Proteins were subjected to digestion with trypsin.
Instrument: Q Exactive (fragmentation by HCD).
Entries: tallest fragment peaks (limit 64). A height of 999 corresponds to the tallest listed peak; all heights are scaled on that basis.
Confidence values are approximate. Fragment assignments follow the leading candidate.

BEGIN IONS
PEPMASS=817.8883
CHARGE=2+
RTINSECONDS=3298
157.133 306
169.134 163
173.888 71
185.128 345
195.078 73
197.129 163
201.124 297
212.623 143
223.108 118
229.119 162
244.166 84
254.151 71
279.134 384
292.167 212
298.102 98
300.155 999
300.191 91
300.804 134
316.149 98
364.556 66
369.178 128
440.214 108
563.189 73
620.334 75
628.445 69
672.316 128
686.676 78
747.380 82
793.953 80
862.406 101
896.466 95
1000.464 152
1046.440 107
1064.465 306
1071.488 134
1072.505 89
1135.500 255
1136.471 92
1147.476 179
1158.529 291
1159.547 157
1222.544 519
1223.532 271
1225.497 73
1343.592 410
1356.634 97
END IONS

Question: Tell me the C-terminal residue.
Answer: K (lysine).

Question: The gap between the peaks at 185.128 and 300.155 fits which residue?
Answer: The observed gap, 115.027, agrees with the residue mass of aspartate (D), 115.027.

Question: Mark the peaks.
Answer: y2 at 244.166; y6 at 747.380; y7 at 862.406; y9 at 1064.465; y10 at 1135.500; y11 at 1222.544; b2 at 185.128; b3 at 300.155; y9-CH4SO at 1000.464; y11-CH4SO at 1158.529; a2 at 157.133; int(DIS) at 316.149

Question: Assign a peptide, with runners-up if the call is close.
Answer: ALDISASDDEM(ox)ARPK
How sure: near certain

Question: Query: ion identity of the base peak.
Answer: At m/z 300.155: b3, corresponding to the first 3 residues (ALD), charge 1+.